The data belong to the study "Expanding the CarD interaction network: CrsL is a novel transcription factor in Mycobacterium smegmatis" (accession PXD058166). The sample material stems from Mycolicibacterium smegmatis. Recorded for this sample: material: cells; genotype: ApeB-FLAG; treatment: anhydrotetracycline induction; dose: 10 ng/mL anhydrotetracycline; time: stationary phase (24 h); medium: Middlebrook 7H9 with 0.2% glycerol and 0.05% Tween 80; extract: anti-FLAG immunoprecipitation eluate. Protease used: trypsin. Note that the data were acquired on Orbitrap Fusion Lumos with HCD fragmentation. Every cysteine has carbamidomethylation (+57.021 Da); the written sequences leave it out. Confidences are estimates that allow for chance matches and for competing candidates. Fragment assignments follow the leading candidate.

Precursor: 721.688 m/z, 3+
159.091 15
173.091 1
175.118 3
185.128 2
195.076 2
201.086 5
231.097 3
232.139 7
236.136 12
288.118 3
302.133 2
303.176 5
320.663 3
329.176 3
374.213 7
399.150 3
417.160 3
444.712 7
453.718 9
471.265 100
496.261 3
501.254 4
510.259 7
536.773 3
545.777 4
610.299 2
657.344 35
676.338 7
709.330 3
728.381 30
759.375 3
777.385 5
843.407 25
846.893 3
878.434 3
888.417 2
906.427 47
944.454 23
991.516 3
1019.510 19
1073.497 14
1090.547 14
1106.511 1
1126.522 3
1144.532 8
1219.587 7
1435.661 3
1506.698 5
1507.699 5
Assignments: 175.118 y1, 232.139 y2, 303.176 y3, 374.213 y4, 471.265 y5, 236.136 y5++, 657.344 y6, 329.176 y6++, 728.381 y7, 843.407 y8, 944.454 y9, 1073.497 y10, 1144.532 y11, 676.338 b6, 777.385 b7, 906.427 b8, 453.718 b8++, 1019.510 b9, 510.259 b9++, 1090.547 b10, 545.777 b10++, 1219.587 b11, 610.299 b11++, 1435.661 b13, 1506.698 b14, 846.893 b15++, 320.663 y6-NH3++, 1126.522 y11-H2O, 759.375 b7-H2O, 888.417 b8-H2O, 444.712 b8-H2O++, 501.254 b9-H2O++, 536.773 b10-H2O++, 709.330 b13-H2O++, 878.434 a8, 991.516 a9, 173.091 internal AE-CO, 185.128 internal LA, 201.086 internal AE, 231.097 internal TE, 288.118 internal TDA, 302.133 internal AET, 417.160 internal AETD, 159.091 W immonium, 1507.699 b14 iso1
Peptide: LRDAGYTELAETDAWPAAGR
Confidence in the match: secure
Mods: none
Elemental formula: C94H143N27O32
Monoisotopic mass: 2162.0392 Da
Intensity explained: 98%
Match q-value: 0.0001
From protein: Probable M18 family aminopeptidase 2 (apeB, I7FLC6)
Position in protein: 29-48
Precursor neutral mass: 2162.042 Da
Residues whose order the peaks leave open: L1-Y6